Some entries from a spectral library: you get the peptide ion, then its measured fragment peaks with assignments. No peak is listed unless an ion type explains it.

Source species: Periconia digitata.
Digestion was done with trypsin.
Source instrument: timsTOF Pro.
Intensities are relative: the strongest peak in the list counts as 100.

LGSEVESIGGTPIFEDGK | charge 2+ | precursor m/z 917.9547
387.185	1.0 "b4"
448.198	1.2 "y4"
486.251	2.3 "b5"
595.265	3.4 "y5"
615.294	3.3 "b6"
684.319	1.5 "b7-H2O"
702.324	2.1 "b7"
787.417	1.1 "a8"
797.400	6.4 "b8-H2O"
805.405	5.3 "y7"
815.406	5.4 "b8"
854.422	1.2 "b9-H2O"
872.429	2.2 "b9"
909.446	2.5 "precursor-NH3++"
963.470	3.6 "y9"
1012.482	1.6 "b11-H2O"
1020.497	11.5 "y10"
1030.499	2.4 "b11"
1133.574	3.4 "y11"
1220.609	1.4 "y12"
1240.631	1.3 "b13"
1349.655	2.6 "y13"
1834.895	100.0 "precursor"
Match confidence: 99%

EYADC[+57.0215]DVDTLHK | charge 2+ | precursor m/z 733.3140
461.160	3.6 "b4-H2O"
479.172	2.3 "b4"
498.294	6.6 "y4"
613.324	6.8 "y5"
668.783	2.5 "y11++"
712.396	11.6 "y6"
736.225	2.4 "b6-H2O"
827.420	10.2 "y7"
835.292	2.9 "b7-H2O"
987.442	20.8 "y8"
1085.461	2.1 "y9-NH3"
1102.474	15.6 "y9"
1173.511	39.5 "y10"
1319.491	2.4 "b11"
1465.619	100.0 "precursor"
Match confidence: 99%